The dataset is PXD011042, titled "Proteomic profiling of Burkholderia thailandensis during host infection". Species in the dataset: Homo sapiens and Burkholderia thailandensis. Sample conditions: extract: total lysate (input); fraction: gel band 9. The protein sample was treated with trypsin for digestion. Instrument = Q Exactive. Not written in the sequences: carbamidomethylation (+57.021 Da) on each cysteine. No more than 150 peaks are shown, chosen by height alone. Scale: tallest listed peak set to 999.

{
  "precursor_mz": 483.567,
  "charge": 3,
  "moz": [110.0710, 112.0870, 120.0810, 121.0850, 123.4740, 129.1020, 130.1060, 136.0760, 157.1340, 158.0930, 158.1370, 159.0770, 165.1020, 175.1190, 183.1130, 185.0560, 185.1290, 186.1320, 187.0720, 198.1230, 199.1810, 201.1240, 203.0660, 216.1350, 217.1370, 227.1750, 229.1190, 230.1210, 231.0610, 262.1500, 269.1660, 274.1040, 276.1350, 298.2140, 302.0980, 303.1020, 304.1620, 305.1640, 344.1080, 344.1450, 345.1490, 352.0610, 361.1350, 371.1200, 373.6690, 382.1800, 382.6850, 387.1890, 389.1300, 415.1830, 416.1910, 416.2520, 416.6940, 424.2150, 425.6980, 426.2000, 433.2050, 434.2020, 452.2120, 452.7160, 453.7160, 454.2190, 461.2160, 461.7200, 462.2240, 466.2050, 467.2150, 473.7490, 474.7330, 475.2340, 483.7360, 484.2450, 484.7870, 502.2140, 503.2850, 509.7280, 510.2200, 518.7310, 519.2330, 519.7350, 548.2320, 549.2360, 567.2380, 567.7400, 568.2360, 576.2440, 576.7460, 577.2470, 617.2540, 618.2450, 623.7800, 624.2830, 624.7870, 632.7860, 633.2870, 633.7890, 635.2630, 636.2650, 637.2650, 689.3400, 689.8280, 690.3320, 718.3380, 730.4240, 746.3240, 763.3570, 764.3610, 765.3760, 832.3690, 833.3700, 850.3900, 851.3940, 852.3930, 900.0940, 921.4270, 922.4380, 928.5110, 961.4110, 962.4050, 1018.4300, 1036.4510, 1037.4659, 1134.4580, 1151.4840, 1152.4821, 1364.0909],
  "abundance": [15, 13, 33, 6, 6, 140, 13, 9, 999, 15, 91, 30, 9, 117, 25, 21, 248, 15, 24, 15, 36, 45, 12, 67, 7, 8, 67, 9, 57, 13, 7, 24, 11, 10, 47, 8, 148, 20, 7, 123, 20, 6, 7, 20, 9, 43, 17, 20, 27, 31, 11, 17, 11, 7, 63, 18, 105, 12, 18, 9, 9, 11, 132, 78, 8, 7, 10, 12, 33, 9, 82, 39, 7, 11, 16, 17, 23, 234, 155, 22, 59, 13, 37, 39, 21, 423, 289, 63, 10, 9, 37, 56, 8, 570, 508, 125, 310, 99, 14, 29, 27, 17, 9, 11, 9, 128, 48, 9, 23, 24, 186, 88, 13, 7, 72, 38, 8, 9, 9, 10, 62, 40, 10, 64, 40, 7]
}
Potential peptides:
1. AIIDDASKSDEER (99%)
PTMs: none
Elemental formula: C58H97N17O26
Calculated mass: 1447.6791 Da
Bond coverage: 11 of 12
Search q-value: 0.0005
Protein's organism: Burkholderia thailandensis
Order not fixed by the main ion series: A1-I2
Interpreted peaks: y1 = 175.1190, y2 = 304.1620, y3 = 433.2050, y4 = 548.2320, y5 = 635.2630, y6 = 763.3570, y6++ = 382.1800, y7 = 850.3900, y7++ = 425.6980, y8 = 921.4270, y8++ = 461.2160, y9 = 1036.4510, y9++ = 518.7310, y10 = 1151.4840, y10++ = 576.2440, y11++ = 632.7860, b2 = 185.1290, b3 = 298.2140, y1-NH3 = 158.0930, y5-H2O = 617.2540, y6-NH3 = 746.3240, y6-NH3++ = 373.6690, y7-NH3 = 833.3700, y7-H2O++ = 416.6940, y8-H2O++ = 452.2120, y9-H2O++ = 509.7280, y9-NH3++ = 510.2200, y10-NH3 = 1134.4580, y10-H2O++ = 567.2380, y11-H2O++ = 623.7800, a2 = 157.1340, internal-AS = 159.0770, internal-SD-H2O = 185.0560, internal-DA = 187.0720, internal-SK-H2O = 198.1230, internal-II-CO = 199.1810, internal-ID-CO = 201.1240, internal-SD = 203.0660, internal-SK = 216.1350, internal-II = 227.1750, internal-ID = 229.1190, internal-DD = 231.0610, internal-DAS = 274.1040, internal-DDA = 302.0980, internal-IDD = 344.1450, internal-DDAS = 389.1300, internal-IDDA = 415.1830, immonium R-NH3 = 112.0870, a2 13C = 158.1370, b2 13C = 186.1320, internal-SK 13C = 217.1370, internal-ID 13C = 230.1210, internal-DDA 13C = 303.1020, y2 13C = 305.1640, internal-IDD 13C = 345.1490, y6++ 13C = 382.6850, y7++ 13C = 426.2000, y8-H2O++ 13C = 452.7160, y8++ 13C = 461.7200, y8++ 13C2 = 462.2240, y9++ 13C = 519.2330, y9++ 13C2 = 519.7350, y4 13C = 549.2360, y10-H2O++ 13C = 567.7400, y10++ 13C = 576.7460, y10++ 13C2 = 577.2470, y11-H2O++ 13C = 624.2830, y11-H2O++ 13C2 = 624.7870, y11++ 13C = 633.2870, y11++ 13C2 = 633.7890, y5 13C = 636.2650, y5 13C2 = 637.2650, y6 13C = 764.3610, y7 13C = 851.3940, y7 13C2 = 852.3930, y8 13C = 922.4380, y10 13C = 1152.4821